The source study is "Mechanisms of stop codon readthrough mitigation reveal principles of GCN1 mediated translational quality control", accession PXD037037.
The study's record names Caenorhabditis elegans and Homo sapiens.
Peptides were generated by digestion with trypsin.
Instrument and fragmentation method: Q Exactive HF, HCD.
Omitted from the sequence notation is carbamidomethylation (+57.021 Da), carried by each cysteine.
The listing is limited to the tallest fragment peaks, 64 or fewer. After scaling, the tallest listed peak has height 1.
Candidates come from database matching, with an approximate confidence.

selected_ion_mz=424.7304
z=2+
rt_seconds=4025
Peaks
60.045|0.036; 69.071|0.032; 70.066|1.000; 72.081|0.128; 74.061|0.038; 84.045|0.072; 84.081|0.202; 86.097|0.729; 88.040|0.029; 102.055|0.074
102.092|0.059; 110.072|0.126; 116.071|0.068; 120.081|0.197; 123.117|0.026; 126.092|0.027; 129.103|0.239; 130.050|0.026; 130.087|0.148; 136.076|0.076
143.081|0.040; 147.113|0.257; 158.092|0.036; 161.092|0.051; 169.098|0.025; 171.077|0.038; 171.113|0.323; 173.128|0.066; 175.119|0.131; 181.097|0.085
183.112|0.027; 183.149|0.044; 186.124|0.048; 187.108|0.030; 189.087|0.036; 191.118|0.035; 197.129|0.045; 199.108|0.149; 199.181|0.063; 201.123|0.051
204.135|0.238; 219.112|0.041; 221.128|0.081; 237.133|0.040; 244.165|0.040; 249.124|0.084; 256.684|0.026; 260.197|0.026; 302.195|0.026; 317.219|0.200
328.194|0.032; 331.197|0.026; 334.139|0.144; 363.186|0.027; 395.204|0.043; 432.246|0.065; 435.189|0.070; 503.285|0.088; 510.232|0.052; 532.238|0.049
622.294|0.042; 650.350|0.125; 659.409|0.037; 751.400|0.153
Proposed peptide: PTFADLGK
Confidence: 99%
Chemical formula: C39H61N9O12
Precursor error: +2.7 ppm
Explained intensity: 73%
Protein match: Probable voltage-dependent anion-selective channel (vdac-1, Q21752)
Species: Caenorhabditis elegans
Precursor neutral mass: 847.446 Da
Termini: one end was not made by the enzyme
Residues the ladder does not order: none
Labelled peaks:
147.113: y1
204.135: y2
317.219: y3
432.246: y4
503.285: y5
650.350: y6
751.400: y7
199.108: b2
532.238: b5
129.103: y1-18
130.087: y1-17
186.124: y2-18
187.108: y2-17
181.097: b2-18
171.113: a2
191.118: int. FA-28
219.112: int. FA
221.128: int. TF-28
249.124: int. TF
334.139: int. FAD
435.189: int. TFAD
70.066: immonium P
74.061: immonium T
84.081: immonium K-17
86.097: immonium L/I
88.040: immonium D
120.081: immonium F